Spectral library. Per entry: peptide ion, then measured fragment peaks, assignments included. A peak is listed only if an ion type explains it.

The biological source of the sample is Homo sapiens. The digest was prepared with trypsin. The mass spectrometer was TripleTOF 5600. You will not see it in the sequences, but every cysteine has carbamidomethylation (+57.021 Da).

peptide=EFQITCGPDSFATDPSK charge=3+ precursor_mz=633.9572
86.096 42 imm. L/I
101.070 21 imm. Q
133.045 39 imm. C(cam)
331.200 100 y3
387.169 55 b3-H2O
405.181 32 b3
446.222 36 y4
518.274 24 b4
530.250 19 y5-NH3
547.277 50 y5
618.313 65 y6
765.378 88 y7
852.427 19 y8
967.443 39 y9
1064.516 19 y10
1103.494 17 y11-H2O
1121.495 57 y11
Probability correct: 0.99

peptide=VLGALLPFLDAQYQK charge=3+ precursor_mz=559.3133
185.164 27 a2
213.158 23 b2
433.230 10 y7^2+
438.233 24 y3
454.302 24 b5
549.261 14 y4-NH3
555.286 34 y9^2+
567.383 44 b6
637.337 28 y5
752.348 100 y6
811.514 17 b8
865.456 17 y7
1109.574 50 y9
Probability correct: 0.99

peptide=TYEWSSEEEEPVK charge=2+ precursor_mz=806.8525
84.081 8 imm. K-NH3
237.126 100 a2
247.111 10 b2-H2O
265.118 14 b2
343.238 26 y3
394.156 8 b3
580.244 8 b4
601.324 8 y5
730.353 20 y6
859.401 10 y7
946.440 29 y8
1033.466 10 y9
1219.540 14 y10
1330.565 12 y11-H2O
1348.597 16 y11
Probability correct: 0.99

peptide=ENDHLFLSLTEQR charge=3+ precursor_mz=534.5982
86.099 92 imm. L/I
120.081 36 imm. F
175.119 45 y1
303.177 71 y2
432.222 98 y3
478.178 46 b4-H2O
545.292 33 y9-NH3^2+
591.256 52 b5-H2O
646.345 69 y5
733.390 100 y6
738.313 56 b6-H2O
846.476 37 y7
938.430 45 b8-H2O
956.445 74 b8
Probability correct: 0.99